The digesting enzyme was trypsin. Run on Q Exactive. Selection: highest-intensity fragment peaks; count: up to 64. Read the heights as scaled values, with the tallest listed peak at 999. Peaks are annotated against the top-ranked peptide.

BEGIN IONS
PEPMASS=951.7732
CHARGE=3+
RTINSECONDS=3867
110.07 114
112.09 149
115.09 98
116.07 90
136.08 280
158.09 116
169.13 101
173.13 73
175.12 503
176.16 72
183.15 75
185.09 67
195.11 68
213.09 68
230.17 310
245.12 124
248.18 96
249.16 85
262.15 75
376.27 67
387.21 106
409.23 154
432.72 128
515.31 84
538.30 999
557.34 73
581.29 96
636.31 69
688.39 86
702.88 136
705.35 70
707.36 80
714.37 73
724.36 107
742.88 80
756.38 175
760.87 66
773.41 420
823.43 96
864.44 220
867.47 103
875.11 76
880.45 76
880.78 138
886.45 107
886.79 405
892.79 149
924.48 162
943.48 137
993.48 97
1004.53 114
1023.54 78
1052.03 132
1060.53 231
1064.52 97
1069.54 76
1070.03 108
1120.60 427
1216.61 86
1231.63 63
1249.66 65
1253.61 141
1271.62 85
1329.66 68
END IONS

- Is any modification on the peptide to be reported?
  Yes, the peptide has a TMT 6/10/11-plex tag on the N-terminus, phosphorylation on S7 and phosphorylation on S9.

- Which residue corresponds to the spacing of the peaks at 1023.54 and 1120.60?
  Taking the difference yields 97.06, in agreement with proline (P), residue mass 97.05.

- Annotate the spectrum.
  175.12 → y1+
262.15 → y2+
538.30 → y4+
724.36 → y6+
823.43 → y7+
924.48 → y8+
1023.54 → y9+
1120.60 → y10+
702.88 → y12++
557.34 → b3+
773.41 → b5+
387.21 → b5++
158.09 → y1-NH3+
245.12 → y2-NH3+
1231.63 → y11-NH3+
756.38 → b5-NH3+
112.09 → imm R-NH3
136.08 → imm Y
230.17 → cleaved tag

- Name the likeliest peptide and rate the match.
  [TMT6plex]-GNRTDGS[Phospho]IS[Phospho]GDRQPVTVADYISR (very strong, 99%)

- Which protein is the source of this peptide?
  RNA-binding protein FXR2 (FXR2, P51116), residues 595 to 617.

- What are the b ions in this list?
  b3 and b5.